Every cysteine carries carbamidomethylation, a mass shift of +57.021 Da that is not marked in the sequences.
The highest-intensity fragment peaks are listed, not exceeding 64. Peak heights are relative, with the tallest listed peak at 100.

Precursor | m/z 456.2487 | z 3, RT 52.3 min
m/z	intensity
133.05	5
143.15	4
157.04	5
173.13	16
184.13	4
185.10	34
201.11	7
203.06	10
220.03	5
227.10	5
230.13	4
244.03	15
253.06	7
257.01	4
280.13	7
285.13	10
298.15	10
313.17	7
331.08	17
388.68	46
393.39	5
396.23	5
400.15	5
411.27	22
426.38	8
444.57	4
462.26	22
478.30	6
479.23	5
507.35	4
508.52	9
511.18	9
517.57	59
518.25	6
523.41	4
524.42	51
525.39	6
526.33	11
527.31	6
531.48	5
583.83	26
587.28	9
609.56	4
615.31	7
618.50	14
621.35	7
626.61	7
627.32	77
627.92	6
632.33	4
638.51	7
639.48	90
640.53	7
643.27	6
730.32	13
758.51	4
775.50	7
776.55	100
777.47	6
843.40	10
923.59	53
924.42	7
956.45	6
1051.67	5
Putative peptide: LSDQFHDILIR(+10), 99%
Calculated mass: 1365.7280 Da
Mass error: -2.7 ppm
Share of listed intensity explained: 73%
Observed mass: 1365.724 Da
Residues whose order the peaks leave open: none
Identified fragments: 173.13 -> a2, 185.10 -> y1, 201.11 -> b2, 298.15 -> y2 or b3-H2O, 388.68 -> y6(2+), 393.39 -> y3-H2O, 411.27 -> y3, 462.26 -> y7(2+), 507.35 -> y4-NH3, 517.57 -> y8-H2O(2+), 524.42 -> y4, 525.39 -> y4 M+1, 526.33 -> y8(2+) or b9-H2O(2+), 583.83 -> y9(2+), 618.50 -> y10-H2O(2+), 627.32 -> y10(2+), 639.48 -> y5, 640.53 -> y5 M+1, 758.51 -> y6-H2O, 776.55 -> y6, 777.47 -> y6 M+1, 843.40 -> b7, 923.59 -> y7, 924.42 -> y7 M+1, 956.45 -> b8, 1051.67 -> y8

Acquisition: The analysed material came from Homo sapiens. Sample conditions: strain: HEK293 Flp-In T-REx; material: whole cell lysate; medium: SILAC DMEM high glucose with 10% dialyzed FBS; time: 72 h after siRNA transfection; silac mix: TRABD siRNA versus non-targeting siRNA. The proteins were cleaved with trypsin. The peptide ions were fragmented by HCD; the mass spectrometer was Orbitrap Ascend. Fragment masses are of low resolution, good to about 0.5 m/z.